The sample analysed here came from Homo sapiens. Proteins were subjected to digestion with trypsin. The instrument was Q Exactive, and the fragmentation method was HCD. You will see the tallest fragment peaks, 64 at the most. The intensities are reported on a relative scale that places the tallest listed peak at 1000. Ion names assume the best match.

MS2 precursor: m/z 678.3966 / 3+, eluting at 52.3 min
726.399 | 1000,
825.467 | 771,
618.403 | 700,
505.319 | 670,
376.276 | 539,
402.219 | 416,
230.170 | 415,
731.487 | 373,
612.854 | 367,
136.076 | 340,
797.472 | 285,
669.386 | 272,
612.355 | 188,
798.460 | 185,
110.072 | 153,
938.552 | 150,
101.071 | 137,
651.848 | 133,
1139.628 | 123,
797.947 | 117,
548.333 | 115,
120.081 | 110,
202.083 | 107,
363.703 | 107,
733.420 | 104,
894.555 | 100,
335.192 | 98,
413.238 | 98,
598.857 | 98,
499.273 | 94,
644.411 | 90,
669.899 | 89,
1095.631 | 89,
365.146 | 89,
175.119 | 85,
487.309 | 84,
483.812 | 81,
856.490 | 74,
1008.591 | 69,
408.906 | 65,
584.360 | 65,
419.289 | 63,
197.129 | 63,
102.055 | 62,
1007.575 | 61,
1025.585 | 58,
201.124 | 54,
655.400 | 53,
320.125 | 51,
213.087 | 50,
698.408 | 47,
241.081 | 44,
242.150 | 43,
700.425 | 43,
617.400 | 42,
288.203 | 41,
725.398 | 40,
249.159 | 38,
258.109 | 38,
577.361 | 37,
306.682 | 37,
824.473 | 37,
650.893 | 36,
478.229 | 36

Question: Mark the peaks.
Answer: 376.276 -> y1+ +K[+229.1629]; 505.319 -> y2+ +E; 618.403 -> y3+ +L; 731.487 -> y4+ +L; 894.555 -> y5+ +Y; 1008.591 -> y6+ +N; 1095.631 -> y7+ +S; 402.219 -> b2+ +[+229.1629]-GD; 499.273 -> b3+ +P; 612.355 -> b4+ +L; 726.399 -> b6+ +GG; 825.467 -> b7+ +V; 938.552 -> b8+ +I; 1025.585 -> b9+ +S; 1139.628 -> b10+ +N; 487.309 -> y2-H2O+; 1007.575 -> b9-H2O+; 584.360 -> a4+; 698.408 -> a6+; 797.472 -> a7+; 201.124 -> internal IS; 202.083 -> internal SN; 213.087 -> internal DP; 365.146 -> internal SNY; 478.229 -> internal ISNY; 102.055 -> imm. E; 136.076 -> imm. Y; 230.170 -> intact tag

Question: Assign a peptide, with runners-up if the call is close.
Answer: [+229.1629]-GDPLGGVISNYLLEK[+229.1629] (prob. 99%)

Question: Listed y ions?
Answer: y1, y2, y3, y4, y5, y6 and y7.

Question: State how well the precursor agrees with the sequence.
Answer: Theory gives m/z 678.3943; the error is then +3.4 ppm.

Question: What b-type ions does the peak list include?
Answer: b2, b3, b4, b6, b7, b8, b9 and b10.

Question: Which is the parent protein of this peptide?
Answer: Unconventional myosin-Ib (MYO1B, O43795), residues 178 to 192.